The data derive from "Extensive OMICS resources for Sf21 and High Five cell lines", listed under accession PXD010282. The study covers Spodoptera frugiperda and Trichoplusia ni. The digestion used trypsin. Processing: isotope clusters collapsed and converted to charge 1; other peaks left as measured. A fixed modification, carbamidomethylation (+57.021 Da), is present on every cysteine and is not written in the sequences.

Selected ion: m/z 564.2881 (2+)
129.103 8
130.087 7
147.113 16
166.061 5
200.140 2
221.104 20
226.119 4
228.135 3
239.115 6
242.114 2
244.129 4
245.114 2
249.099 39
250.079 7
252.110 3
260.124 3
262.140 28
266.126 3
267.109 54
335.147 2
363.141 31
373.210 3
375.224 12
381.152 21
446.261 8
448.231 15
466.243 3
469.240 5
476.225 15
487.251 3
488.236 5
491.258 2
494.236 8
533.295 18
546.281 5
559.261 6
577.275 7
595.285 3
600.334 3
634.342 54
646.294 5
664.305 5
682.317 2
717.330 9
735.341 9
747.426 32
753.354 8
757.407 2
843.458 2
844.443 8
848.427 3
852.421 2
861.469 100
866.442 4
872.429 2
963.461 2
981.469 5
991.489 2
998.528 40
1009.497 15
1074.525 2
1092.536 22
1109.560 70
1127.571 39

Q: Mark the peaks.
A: 147.113 [y1 +K], 262.140 [y2 +D], 375.224 [y3 +L], 446.261 [y4 +A], 533.295 [y5 +S], 634.342 [y6 +T], 747.426 [y7 +I], 861.469 [y8 +N], 998.528 [y9 +H], 267.109 [b2 +EH], 381.152 [b3 +N], 494.236 [b4 +I], 595.285 [b5 +T], 682.317 [b6 +S], 753.354 [b7 +A], 866.442 [b8 +L], 981.469 [b9 +D], 129.103 [y1-H2O], 130.087 [y1-NH3], 244.129 [y2-H2O], 245.114 [y2-NH3], 843.458 [y8-H2O], 844.443 [y8-NH3], 491.258 [y9-NH3^2], 249.099 [b2-H2O], 363.141 [b3-H2O], 476.225 [b4-H2O], 577.275 [b5-H2O], 664.305 [b6-H2O], 735.341 [b7-H2O], 848.427 [b8-H2O], 963.461 [b9-H2O], 239.115 [a2], 466.243 [a4], 1127.571 [prec], 200.140 [int. NI-CO], 228.135 [int. NI], 242.114 [int. TSA-H2O], 252.110 [int. HN], 260.124 [int. TSA], 373.210 [int. ITSA]

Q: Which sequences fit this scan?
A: EHNITSALDK (99%)

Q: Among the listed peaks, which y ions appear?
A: y1, y2, y3, y4, y5, y6, y7, y8 and y9.

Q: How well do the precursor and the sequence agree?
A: Theoretical m/z 564.2882; mass error -0.2 ppm.

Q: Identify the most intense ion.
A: At m/z 861.469 the ion is y8, which denotes the last 8 residues (NITSALDK), charge 1+.

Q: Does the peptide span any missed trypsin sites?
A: Count: 0.